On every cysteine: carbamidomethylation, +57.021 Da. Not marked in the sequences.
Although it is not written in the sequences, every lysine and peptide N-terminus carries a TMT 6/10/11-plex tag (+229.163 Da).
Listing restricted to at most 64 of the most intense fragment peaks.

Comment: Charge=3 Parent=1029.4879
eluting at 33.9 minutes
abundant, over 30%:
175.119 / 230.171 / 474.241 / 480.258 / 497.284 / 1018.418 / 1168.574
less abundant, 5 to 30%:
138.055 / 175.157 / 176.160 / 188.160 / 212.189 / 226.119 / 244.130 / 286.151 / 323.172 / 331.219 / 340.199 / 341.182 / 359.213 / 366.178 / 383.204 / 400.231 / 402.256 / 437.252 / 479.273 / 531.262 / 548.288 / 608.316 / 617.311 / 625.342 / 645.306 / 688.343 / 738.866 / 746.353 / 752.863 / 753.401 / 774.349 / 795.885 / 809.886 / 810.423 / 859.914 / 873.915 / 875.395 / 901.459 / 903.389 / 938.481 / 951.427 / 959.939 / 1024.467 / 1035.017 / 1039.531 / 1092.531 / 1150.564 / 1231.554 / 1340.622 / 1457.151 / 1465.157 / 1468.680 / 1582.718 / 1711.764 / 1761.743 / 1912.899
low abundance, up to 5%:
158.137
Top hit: EDGNEEDKENQGDETQGQQPPQR
Confidence: 90%
Also possible: n/a
Mods: only the fixed ones
Matched intensity: 81%
Bond coverage: 20 of 22
From protein: Y-box-binding protein 1 (Ybx1, P62960)
Taxon: Mus musculus
Observed mass: 3085.442 Da
Order not fixed by the main ion series: G12-D13, P21-Q22
Peaks accounted for: {"intact tag": 230.17, "y4+": 497.28, "b2+": 474.24, "y4-NH3+": 480.26, "b7+": 1018.42, "y10+": 1168.57, "y1+": 175.12, "b1+": 359.21, "y9+": 1039.53, "int. QP": 226.12, "b13++": 959.94, "y3-NH3+": 383.20, "b4+": 645.31, "a1+": 331.22, "b5+": 774.35, "y7+": 810.42, "b9++": 752.86, "y3+": 400.23, "b6+": 903.39, "y16++": 1035.02, "y8+": 938.48, "b10++": 809.89, "y12+": 1340.62, "a5+": 746.35, "b11++": 873.92, "int. QPP": 323.17, "y14+": 1582.72, "a4+": 617.31, "b8++": 688.34, "b3+": 531.26, "y5+": 625.34, "b14++": 1024.47, "y10-H2O+": 1150.56, "y13+": 1468.68, "a6+": 875.40, "b18++": 1231.55, "y5-NH3+": 608.32, "y4-H2O+": 479.27, "y2-NH3+": 286.15, "y6+": 753.40, "y17++": 1092.53, "b13-NH3++": 951.43, "y15+": 1711.76}

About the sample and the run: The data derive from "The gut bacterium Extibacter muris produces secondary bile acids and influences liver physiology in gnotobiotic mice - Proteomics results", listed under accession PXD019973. This one is from Mus musculus. Liver lysed in urea/CHAPS buffer, desalted, TMT-10-plex labelled; nano-UPLC (C18, 150 min gradient) on Q Exactive HF; search against mouse UniProt in ProteomeDiscoverer 2.2. Recorded for this sample: material: liver. The proteins had been digested by trypsin. Source instrument: Q Exactive HF.